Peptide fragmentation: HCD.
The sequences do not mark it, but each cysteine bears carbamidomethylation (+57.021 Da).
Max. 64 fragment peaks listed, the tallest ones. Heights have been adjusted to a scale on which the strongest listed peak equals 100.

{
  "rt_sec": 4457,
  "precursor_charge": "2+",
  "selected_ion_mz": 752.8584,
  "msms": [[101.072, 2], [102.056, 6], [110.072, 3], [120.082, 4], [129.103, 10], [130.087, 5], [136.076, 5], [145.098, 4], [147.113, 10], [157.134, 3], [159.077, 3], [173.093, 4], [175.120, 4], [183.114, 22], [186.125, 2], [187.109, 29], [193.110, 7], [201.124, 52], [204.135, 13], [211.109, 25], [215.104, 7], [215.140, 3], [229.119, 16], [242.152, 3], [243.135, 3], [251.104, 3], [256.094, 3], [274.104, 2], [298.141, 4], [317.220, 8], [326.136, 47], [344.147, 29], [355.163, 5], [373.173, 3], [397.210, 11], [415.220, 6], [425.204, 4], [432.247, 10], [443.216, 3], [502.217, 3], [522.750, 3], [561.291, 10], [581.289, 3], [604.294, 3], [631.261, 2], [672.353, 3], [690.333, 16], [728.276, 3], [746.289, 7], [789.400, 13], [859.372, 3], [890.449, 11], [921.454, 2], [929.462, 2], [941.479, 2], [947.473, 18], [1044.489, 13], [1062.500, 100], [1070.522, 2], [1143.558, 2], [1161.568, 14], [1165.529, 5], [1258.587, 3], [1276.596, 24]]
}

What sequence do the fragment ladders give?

For precursor m/z 752.8584 and charge 2+: neutral mass 1503.702 Da.

y fragments, read from the C-terminus, starting with one water and one proton (19.018):
y1 147.113: +128.095 = K
y2 204.135: +57.022 = G
y3 317.220: +113.085 = L/I
y4 432.247: +115.027 = D
y5 561.291: +129.044 = E
y6 690.333: +129.042 = E
y7 789.400: +99.067 = V
y8 890.449: +101.049 = T
y9 947.473: +57.024 = G
y10 1062.500: +115.027 = D
y11 1161.568: +99.068 = V
y12 1276.596: +115.028 = D
From: last y ion; to: whole peptide (MH+); difference: 228.11 = possibly D + L/I, or E + V (order not shown)

b series from the N-terminal end, starting value H+ (1.007):
b2 229.119: +228.112 = possibly D + L/I, or E + V, or M + P (order not shown)
b3 344.147: +115.028 = D
b4 443.216: +99.069 = V

Sequence with mass gaps: <228.112>DVDGTVEEDLGK. Any L could be I.

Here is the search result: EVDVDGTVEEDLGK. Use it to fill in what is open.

228.112: EV, 228.111 by calculation
Peptide mass: 1503.694 Da (calculated).

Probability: 99%
Fragment matches: y10 = 1062.500, a2 = 201.124, b3-H2O = 326.136, y2-NH3 = 187.109, b3 = 344.147, b2-H2O = 211.109, y12 = 1276.596, y9 = 947.473, y6 = 690.333, b2 = 229.119, y11 = 1161.568, y10-H2O = 1044.489, y2 = 204.135, y7 = 789.400, y8 = 890.449, y5 = 561.291, y1-H2O = 129.103, y4 = 432.247, y1 = 147.113, y3 = 317.220, int(VD) = 215.104, a1 = 102.056, y4-NH3 = 415.220, y1-NH3 = 130.087, b4-H2O = 425.204, b4 = 443.216, int(GT) = 159.077, y12-H2O = 1258.587, y11 2+ = 581.289, int(VDGT) = 373.173, y10-H2O 2+ = 522.750, int(DGT-H2O) = 256.094, y9-H2O = 929.462, y11-H2O = 1143.558, y2-H2O = 186.125, int(DGT) = 274.104